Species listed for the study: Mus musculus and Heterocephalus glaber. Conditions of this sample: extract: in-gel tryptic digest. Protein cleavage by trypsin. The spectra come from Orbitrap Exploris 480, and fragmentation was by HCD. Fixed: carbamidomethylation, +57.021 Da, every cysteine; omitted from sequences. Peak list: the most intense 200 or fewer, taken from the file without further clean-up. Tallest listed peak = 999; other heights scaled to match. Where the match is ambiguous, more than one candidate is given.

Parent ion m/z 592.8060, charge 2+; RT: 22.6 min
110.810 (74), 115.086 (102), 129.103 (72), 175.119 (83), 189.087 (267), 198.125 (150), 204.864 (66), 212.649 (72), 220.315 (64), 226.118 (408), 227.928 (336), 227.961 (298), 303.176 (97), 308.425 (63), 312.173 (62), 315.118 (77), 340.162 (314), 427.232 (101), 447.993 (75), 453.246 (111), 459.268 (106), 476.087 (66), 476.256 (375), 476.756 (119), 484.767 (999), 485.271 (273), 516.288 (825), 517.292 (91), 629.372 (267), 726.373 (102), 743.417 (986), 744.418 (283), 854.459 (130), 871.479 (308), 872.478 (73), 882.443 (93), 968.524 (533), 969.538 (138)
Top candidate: SEPQNLGGVAGR
Reliability: confident
Precursor mass error: +2.4 ppm; Share of listed intensity explained: 80%; Bonds covered: 8 of 11; Neutral mass: 1183.597 Da; Order not shown by the fragments: S1-E2, G8-V9, A10-G11
Assignments: 175.12 is y1 | 303.18 is y3 | 459.27 is y5 | 516.29 is y6 | 629.37 is y7 | 743.42 is y8 | 871.48 is y9 | 968.52 is y10 | 484.77 is y10++ | 882.44 is b9 | 854.46 is y9-NH3 | 476.26 is y10-NH3++ | 189.09 is a2 | 198.13 is int PQ-CO | 226.12 is int PQ | 340.16 is int PQN | 453.25 is int PQNL | 476.76 is y10-NH3++ isotope | 485.27 is y10++ isotope | 517.29 is y6 isotope | 744.42 is y8 isotope | 872.48 is y9 isotope